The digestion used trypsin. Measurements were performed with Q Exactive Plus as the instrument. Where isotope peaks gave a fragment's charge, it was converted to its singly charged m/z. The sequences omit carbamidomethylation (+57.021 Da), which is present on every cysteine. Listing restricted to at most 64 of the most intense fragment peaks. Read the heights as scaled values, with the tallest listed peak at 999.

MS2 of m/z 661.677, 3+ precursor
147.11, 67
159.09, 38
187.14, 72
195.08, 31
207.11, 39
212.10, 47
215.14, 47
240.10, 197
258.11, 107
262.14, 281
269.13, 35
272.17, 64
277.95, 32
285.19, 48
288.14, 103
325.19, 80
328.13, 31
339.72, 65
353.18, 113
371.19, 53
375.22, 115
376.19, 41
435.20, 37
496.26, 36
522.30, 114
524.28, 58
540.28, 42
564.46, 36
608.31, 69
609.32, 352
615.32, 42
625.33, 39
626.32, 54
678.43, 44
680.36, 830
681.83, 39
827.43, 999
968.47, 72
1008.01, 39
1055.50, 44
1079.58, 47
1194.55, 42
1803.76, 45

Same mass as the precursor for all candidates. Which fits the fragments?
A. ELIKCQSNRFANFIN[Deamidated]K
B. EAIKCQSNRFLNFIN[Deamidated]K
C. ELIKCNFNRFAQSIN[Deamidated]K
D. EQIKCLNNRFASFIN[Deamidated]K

Option D: EQIKCLNNRFASFIN[Deamidated]K.

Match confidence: near certain, 99%
Peak annotations:
ion	m/z
y7	827.43
y6	680.36
y5	609.32
y2	262.14
b2-18	240.10
y3	375.22
y4	522.30
b3-18	353.18
b2	258.11
y1	147.11
b3	371.19
internal FIN[Deamidated]	376.19